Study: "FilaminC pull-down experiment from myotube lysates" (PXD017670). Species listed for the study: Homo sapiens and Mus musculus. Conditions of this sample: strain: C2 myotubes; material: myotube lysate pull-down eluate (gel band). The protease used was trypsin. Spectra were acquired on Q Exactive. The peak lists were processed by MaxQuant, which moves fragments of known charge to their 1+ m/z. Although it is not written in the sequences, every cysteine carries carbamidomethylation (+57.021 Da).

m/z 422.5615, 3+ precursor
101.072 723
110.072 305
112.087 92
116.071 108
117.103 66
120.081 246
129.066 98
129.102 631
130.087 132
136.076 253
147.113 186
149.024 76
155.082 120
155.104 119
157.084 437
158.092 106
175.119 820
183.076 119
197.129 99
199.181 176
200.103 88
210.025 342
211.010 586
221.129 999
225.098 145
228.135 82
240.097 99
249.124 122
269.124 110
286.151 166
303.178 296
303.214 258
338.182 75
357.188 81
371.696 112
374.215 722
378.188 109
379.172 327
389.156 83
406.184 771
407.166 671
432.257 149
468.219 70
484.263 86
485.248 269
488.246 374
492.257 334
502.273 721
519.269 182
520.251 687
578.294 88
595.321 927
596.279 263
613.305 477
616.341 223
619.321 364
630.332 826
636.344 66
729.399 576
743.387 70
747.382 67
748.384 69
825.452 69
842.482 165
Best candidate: QASHIVQQAQR
Posterior probability: 0.99
Modified residues: none
Calculated mass: 1264.6636 Da
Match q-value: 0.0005
Protein: Pleckstrin homology-like domain family B member 2 (Phldb2, Q8K1N2)
Position in protein: 767-777
Observed mass: 1264.663 Da
What each peak is:
101.072,a1
110.072,immonium H
112.087,immonium R-NH3
158.092,y1-NH3
175.119,y1
183.076,b2-NH3
200.103,b2
225.098,int. SH
228.135,int. VQ
269.124,b3-H2O
286.151,y2-NH3
303.178,y2
338.182,int. SHI
357.188,y3-NH3
374.215,y3
406.184,b4-H2O
407.166,b4-NH3
484.263,y4-H2O
485.248,y4-NH3
502.273,y4
519.269,b5-H2O
520.251,b5-NH3
613.305,y5-NH3
619.321,b6-NH3
630.332,y5
636.344,b6
729.399,y6
747.382,b7-NH3
825.452,y7-NH3
842.482,y7